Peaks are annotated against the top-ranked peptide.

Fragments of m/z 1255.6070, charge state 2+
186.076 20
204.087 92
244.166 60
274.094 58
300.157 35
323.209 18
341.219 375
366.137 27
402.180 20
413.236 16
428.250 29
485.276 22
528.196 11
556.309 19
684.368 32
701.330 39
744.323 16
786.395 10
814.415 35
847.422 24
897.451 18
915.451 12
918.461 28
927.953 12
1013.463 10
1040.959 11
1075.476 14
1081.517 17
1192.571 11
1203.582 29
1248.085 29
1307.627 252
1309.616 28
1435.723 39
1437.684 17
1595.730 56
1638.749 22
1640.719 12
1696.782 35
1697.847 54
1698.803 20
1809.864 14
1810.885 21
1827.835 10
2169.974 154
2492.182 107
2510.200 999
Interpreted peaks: 244.166 [y2] | 341.219 [y3] | 428.250 [y4] | 485.276 [y5] | 556.309 [y6] | 684.368 [y8] | 847.422 [y9] | 918.461 [y10] | 1081.517 [y11] | 1307.627 [y13] | 1435.723 [y14] | 1595.730 [y15] | 1696.782 [y16] | 1809.864 [y17] | 300.157 [b3] | 413.236 [b4] | 701.330 [b6] | 814.415 [b7] | 915.451 [b8] | 1075.476 [b9] | 1203.582 [b10] | 1013.463 [b18^2] | 2169.974 [b20] | 323.209 [y3-18] | 1192.571 [y12-18] | 1040.959 [y19-17^2] | 897.451 [b8-18] | 2510.200 [parent] | 402.180 [internal IC(cam)Q]
Proposed sequence: IGEIC(cam)QLTC(cam)KPEYAYGAAGSPPK (confidence 99%)
Chemical formula: C110H172N28O35S2
Precursor mass error: +0.5 ppm
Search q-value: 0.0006
Protein's organism: Danio rerio
Neutral mass: 2509.199 Da

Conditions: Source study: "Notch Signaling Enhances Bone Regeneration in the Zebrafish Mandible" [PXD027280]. Material from Danio rerio was analysed. Proteins were subjected to digestion with trypsin. Run on Q Exactive HF. The peak lists were processed by MaxQuant, which moves fragments of known charge to their 1+ m/z.